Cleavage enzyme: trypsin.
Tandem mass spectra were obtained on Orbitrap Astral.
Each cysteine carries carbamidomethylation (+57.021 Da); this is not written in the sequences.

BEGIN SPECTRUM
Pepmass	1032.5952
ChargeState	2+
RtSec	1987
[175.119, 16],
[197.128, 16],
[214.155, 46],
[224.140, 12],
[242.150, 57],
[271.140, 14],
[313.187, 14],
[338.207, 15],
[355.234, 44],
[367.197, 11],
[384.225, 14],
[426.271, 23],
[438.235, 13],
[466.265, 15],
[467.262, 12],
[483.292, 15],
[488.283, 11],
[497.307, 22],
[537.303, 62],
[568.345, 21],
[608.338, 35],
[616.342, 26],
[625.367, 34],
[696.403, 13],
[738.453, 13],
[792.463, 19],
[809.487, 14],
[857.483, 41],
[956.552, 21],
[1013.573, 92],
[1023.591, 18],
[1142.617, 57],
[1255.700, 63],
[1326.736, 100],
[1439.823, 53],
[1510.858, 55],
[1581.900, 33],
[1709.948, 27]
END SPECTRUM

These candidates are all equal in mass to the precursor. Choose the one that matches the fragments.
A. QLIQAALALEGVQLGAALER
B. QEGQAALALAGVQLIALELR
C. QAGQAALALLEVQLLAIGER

A, sequence QLIQAALALEGVQLGAALER. Matches (b and y ions) = 19 for A, 1 for B and 1 for C.

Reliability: confident, 99%
Annotation: 175.119 [y1]; 488.283 [y4]; 616.342 [y6]; 857.483 [y8]; 956.552 [y9]; 1013.573 [y10]; 1142.617 [y11]; 1255.700 [y12]; 1326.736 [y13]; 1439.823 [y14]; 1510.858 [y15]; 1581.900 [y16]; 1709.948 [y17]; 242.150 [b2]; 355.234 [b3]; 483.292 [b4]; 625.367 [b6]; 738.453 [b7]; 809.487 [b8]; 224.140 [b2-H2O]; 338.207 [b3-NH3]; 466.265 [b4-NH3]; 537.303 [b5-NH3]; 608.338 [b6-NH3]; 792.463 [b8-NH3]; 214.155 [a2]; 1023.591 [prec-H2O(2+)]; 271.140 [int. QAA]; 313.187 [int. IQA]; 384.225 [int. IQAA]; 426.271 [int. LIQA]